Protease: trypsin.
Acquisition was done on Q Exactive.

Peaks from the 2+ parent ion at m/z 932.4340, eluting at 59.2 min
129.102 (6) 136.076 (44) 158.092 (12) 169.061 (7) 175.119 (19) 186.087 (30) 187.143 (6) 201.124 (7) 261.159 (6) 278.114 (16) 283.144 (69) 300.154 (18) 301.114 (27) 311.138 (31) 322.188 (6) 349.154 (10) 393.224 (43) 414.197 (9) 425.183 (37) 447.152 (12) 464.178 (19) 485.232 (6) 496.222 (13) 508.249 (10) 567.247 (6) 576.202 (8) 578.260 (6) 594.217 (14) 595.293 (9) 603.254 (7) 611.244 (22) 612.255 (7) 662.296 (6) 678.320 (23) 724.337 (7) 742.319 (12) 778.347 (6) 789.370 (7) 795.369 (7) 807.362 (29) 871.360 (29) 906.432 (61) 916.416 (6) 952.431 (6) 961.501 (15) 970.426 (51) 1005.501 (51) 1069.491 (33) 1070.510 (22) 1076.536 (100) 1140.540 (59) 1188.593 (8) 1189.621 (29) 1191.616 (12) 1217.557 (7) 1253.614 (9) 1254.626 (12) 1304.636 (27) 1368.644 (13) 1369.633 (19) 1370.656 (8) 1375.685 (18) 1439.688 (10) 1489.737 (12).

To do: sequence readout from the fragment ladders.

Precursor m/z = 932.4340, charge = 2+, neutral mass = 1862.853 Da.

With water plus a proton (19.018) as the starting point, the y ladder from the C-terminus reads:
y1 175.119: +156.101 = R
y2 322.188: +147.069 = F
y3 393.224: +71.036 = A
y4 508.249: +115.025 = D
y5 595.293: +87.044 = S
y6 742.319: +147.026 = M(+15.99)
y7 871.360: +129.041 = E
y8 970.426: +99.066 = V
y9 1069.491: +99.065 = V
y10 1140.540: +71.049 = A
y11 1253.614: +113.074 = L/I
y12 1368.644: +115.030 = D
y13 1439.688: +71.044 = A
Spacing between the final y ion and MH+: 424.17 = a gap (residues unknown)

Beginning at a proton (1.007), read the b ions from the N-terminus:
b2 311.138: +310.131 = a gap (could be F + Y, in either order)
b3 425.183: +114.045 = N
b4 496.222: +71.039 = A
b5 611.244: +115.022 = D
b6 724.337: +113.093 = L/I
b7 795.369: +71.032 = A

These singly charged ions give only part of the sequence: [310.131 Da]NADLAVVEM[+15.9949]SDAFR. L is written for L/I.

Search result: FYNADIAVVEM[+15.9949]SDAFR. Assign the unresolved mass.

FY weighs 310.132, for the gap of 310.131.
Its calculated mass is 1862.851 Da, and the precursor gives 1862.853.

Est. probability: 0.99
Peak identities:
136.076	Y immonium
158.092	y1-17
175.119	y1
186.087	int. NA
278.114	int. YN
283.144	a2
300.154	int. ADI
301.114	int. NAD
311.138	b2
322.188	y2
393.224	y3
414.197	int. NADI
425.183	b3
464.178	int. YNAD
496.222	b4
508.249	y4
578.260	y5-17
594.217	b5-17
595.293	y5
611.244	b5
678.320	y6-64
724.337	b6
742.319	y6
778.347	b7-17
795.369	b7
807.362	y7-64
871.360	y7
906.432	y8-64
952.431	y8-18
970.426	y8
1005.501	y9-64
1069.491	y9
1076.536	y10-64
1140.540	y10
1189.621	y11-64
1253.614	y11
1254.626	y11 13C
1368.644	y12
1375.685	y13-64
1439.688	y13